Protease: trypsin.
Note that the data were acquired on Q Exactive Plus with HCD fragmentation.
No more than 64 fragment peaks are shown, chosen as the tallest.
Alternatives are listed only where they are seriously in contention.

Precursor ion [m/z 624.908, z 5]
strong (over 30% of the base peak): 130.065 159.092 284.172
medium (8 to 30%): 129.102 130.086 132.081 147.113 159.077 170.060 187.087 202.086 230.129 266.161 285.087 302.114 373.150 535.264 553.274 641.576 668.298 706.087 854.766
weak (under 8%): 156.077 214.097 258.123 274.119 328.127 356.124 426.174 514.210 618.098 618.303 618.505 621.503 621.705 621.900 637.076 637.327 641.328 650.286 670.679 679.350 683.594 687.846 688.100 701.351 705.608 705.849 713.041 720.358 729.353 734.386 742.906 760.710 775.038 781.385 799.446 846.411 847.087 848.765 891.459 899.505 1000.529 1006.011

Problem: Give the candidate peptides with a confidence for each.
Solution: WDAWSNSHHSDSLLSLRPLHIDGPDHK (high)

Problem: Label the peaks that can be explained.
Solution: 147.113 (y1), 284.172 (y2), 553.274 (y5), 668.298 (y6), 781.385 (y7), 742.906 (y13++), 799.446 (y14++), 899.505 (y16++), 1000.529 (y18++), 713.041 (y19+++), 854.766 (y23+++), 302.114 (b2), 373.150 (b3), 129.102 (y1-H2O), 130.086 (y1-NH3), 266.161 (y2-H2O), 535.264 (y5-H2O), 650.286 (y6-H2O), 734.386 (y13-NH3++), 274.119 (a2), 621.503 (parent-NH3^5), 230.129 (int. AW-CO), 258.123 (int. AW), 426.174 (int. SNSH), 159.092 (immonium W), 621.705 (parent-NH3^5 M+1)

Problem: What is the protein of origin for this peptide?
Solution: Beta-crystallin B3 (CRYBB3, P19141), residues 89 to 115.

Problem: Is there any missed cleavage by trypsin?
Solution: Missed cleavages: none.